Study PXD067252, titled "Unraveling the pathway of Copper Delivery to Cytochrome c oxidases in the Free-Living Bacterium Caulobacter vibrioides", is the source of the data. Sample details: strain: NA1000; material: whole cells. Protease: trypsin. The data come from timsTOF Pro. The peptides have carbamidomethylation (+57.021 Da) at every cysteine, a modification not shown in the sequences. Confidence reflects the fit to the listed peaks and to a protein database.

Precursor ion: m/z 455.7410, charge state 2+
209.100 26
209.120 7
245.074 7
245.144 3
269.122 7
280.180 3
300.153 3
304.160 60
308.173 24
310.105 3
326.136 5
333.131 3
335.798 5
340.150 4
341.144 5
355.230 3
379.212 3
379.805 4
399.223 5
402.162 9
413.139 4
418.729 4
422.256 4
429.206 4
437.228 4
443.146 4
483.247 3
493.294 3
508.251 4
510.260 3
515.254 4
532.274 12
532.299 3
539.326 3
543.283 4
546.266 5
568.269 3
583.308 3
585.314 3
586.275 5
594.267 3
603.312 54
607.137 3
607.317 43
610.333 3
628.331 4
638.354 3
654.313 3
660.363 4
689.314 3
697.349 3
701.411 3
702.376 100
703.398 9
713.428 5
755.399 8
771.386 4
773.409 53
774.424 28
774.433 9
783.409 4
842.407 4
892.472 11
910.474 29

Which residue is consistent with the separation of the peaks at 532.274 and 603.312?
Gap: 71.038 | Match: alanine (A) | Residue mass: 71.037

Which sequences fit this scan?
HAVALDER
Estimated probability: 99%
Alternative assignments: none close

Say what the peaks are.
304.160  y2
532.274  y4
603.312  y5
702.376  y6
773.409  y7
209.100  b2
308.173  b3
379.212  b4
607.317  b6
402.162  y3-NH3
515.254  y4-NH3
586.275  y5-NH3
755.399  y7-H2O
280.180  a3
910.474  p
245.074  int DE
300.153  int ALD
399.223  int VALD

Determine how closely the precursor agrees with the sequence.
From the calculated m/z, 455.7407, an error of +0.7 ppm follows.

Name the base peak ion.
You are looking at y6 at m/z 702.376, which corresponds to the last 6 residues (VALDER), charge 1+.